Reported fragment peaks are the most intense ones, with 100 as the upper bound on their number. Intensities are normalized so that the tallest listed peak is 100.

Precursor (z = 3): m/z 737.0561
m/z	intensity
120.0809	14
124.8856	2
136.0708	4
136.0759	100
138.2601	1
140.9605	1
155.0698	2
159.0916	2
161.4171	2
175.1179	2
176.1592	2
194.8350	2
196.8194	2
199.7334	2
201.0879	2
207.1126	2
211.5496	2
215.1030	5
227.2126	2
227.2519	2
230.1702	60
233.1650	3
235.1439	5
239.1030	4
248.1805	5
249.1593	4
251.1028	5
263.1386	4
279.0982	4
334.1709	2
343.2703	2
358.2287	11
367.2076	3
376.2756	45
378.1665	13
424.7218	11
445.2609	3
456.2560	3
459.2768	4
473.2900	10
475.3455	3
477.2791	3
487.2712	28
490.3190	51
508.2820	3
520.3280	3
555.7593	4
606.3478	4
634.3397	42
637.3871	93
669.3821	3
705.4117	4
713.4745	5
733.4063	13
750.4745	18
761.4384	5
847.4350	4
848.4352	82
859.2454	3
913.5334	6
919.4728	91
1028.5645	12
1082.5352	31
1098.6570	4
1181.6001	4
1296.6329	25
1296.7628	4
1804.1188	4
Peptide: (tmt)-QEFVDAYVDYIFNK(tmt) (0.99)
Mods: a TMT 6/10/11-plex tag on the N-terminus and a TMT 6/10/11-plex tag on K14
Formula: C99[13C]8H155N19[15N]2O29
Calculated mass: 2208.1509 Da
Intensity explained: 86%
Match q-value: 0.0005
From protein: Probable E3 ubiquitin-protein ligase HERC4 (HERC4, Q5GLZ8)
Location: 894-907
Species: Homo sapiens
Measured neutral mass: 2208.146 Da
Labelled peaks: immonium F = 120.0809; immonium Y = 136.0759; VD internal = 215.1030; tag ion = 230.1702; YV-28 internal = 235.1439; DY-28 internal = 251.1028; YV internal = 263.1386; DY internal = 279.0982; b1 = 358.2287; y1 = 376.2756; YVD internal = 378.1665; a2 = 459.2768; y2-17 = 473.2900; b2 = 487.2712; y2 = 490.3190; a3 = 606.3478; b3 = 634.3397; y3 = 637.3871; a4 = 705.4117; b4 = 733.4063; y4 = 750.4745; b5 = 848.4352; y5 = 913.5334; b6 = 919.4728; y6 = 1028.5645; b7 = 1082.5352; b8 = 1181.6001; b9 = 1296.6329

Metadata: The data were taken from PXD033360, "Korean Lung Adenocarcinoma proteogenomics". This sample is of Homo sapiens origin. Experimental condition: material: lung tissue; clinical group: never-smoker lung adenocarcinoma without EGFR or ALK alteration; extract: tryptic peptides, high-pH reversed-phase fraction, global proteome; fraction: 12. Digestion protease: trypsin. Recorded with HCD fragmentation (instrument: Q Exactive).